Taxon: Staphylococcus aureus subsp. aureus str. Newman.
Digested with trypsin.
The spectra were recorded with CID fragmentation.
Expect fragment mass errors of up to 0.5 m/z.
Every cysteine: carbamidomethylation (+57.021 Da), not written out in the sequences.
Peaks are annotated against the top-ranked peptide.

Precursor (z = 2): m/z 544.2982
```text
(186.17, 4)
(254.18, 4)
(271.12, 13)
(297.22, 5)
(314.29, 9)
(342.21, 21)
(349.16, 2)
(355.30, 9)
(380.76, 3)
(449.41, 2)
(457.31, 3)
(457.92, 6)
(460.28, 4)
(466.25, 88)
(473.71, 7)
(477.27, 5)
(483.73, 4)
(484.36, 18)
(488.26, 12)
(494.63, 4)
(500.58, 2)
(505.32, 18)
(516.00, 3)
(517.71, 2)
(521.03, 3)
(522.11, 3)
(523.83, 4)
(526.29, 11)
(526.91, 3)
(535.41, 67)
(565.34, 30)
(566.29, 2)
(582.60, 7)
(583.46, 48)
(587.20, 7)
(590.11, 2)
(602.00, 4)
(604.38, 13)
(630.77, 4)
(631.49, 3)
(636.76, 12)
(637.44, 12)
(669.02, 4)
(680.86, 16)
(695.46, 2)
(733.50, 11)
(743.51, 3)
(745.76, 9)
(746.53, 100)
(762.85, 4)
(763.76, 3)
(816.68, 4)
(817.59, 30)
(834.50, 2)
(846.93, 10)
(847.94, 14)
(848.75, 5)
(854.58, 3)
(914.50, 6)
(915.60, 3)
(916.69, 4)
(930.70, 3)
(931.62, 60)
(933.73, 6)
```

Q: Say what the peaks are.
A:
m/z 355.30: y3+
m/z 484.36: y4+
m/z 583.46: y5+
m/z 746.53: y6+
m/z 817.59: y7+
m/z 931.62: y8+
m/z 466.25: y8++
m/z 271.12: b3+
m/z 342.21: b4+
m/z 505.32: b5+
m/z 604.38: b6+
m/z 733.50: b7+
m/z 834.50: b8+
m/z 565.34: y5-H2O+
m/z 914.50: y8-NH3+
m/z 488.26: b5-NH3+
m/z 314.29: a4+
m/z 535.41: precursor-H2O++
m/z 566.29: y5-H2O+ isotope

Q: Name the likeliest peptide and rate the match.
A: GVNAYVETVK[+8.0142]
Confidence in the match: 99%